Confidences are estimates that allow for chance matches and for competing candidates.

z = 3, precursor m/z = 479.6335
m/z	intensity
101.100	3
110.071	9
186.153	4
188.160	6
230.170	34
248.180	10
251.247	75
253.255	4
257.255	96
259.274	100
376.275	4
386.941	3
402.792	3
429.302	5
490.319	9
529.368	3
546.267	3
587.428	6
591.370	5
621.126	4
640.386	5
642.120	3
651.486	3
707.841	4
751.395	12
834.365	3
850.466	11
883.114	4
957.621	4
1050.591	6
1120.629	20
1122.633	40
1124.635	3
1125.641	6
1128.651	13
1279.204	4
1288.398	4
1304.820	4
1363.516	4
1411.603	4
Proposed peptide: (tmt)-K(tmt)VC(cam)TGGK(tmt)
Confidence: 0.90
Also possible: n/a
Modified residues: a TMT 6/10/11-plex tag on the N-terminus, a TMT 6/10/11-plex tag on K1, carbamidomethylation on C3 and a TMT 6/10/11-plex tag on K7
Formula: C54[13C]12H116N13[15N]3O16S
Calculated monoisotopic mass: 1435.8790 Da
Precursor mass error: -0.2 ppm
Backbone bonds with an ion: 5 of 6
Organism: Mytilus galloprovincialis
Measured neutral mass: 1435.879 Da
Peaks accounted for: {"376.275": "y1", "490.319": "y3", "591.370": "y4", "751.395": "y5", "850.466": "y6", "587.428": "b1", "230.170": "cleaved tag"}

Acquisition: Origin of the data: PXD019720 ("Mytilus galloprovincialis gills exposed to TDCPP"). Sample species: Mytilus galloprovincialis. Recorded for this sample: run type: fraction series; material: gills; mixed conditions: control, solvent control (acetone) and TDCPP 10 µg/L at 7 and 28 days; extract: high pH reversed-phase peptide fraction; fraction: fraction 8. The peptides come from proteins digested with trypsin. Tandem mass spectra were obtained on LTQ Orbitrap Elite.